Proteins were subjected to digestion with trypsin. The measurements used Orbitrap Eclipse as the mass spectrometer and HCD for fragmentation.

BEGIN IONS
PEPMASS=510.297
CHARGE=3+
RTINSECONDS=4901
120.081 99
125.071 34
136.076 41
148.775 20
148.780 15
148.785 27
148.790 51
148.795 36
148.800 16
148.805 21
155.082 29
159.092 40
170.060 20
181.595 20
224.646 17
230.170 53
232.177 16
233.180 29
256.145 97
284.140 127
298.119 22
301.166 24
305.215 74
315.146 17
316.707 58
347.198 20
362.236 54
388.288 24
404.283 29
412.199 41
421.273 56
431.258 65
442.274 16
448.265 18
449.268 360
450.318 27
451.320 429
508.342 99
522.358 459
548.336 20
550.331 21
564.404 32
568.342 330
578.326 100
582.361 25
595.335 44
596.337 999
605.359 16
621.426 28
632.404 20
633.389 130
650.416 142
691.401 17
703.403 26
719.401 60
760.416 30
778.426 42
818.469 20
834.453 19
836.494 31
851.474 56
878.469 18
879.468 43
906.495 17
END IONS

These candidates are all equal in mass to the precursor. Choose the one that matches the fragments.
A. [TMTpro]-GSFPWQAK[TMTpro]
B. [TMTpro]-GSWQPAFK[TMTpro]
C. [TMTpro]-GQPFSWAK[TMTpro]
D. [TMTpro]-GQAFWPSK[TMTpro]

A, which is [TMTpro]-GSFPWQAK[TMTpro]. b and y ions with a match: 8 for A, 3 for B, 3 for C and 2 for D.

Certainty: firm, 99%
Ion assignments:
imm F	120.081
imm W	159.092
int PW-CO	256.145
int PW	284.140
tag ion	305.215
int WQ	315.146
b1	362.236
int PWQ	412.199
a2	421.273
b2-H2O	431.258
b2	449.268
y1	451.320
y2	522.358
a3	568.342
b3-H2O	578.326
b3	596.337
y3-H2O	632.404
y3-NH3	633.389
y3	650.416
y4	836.494
a5	851.474
b5	879.468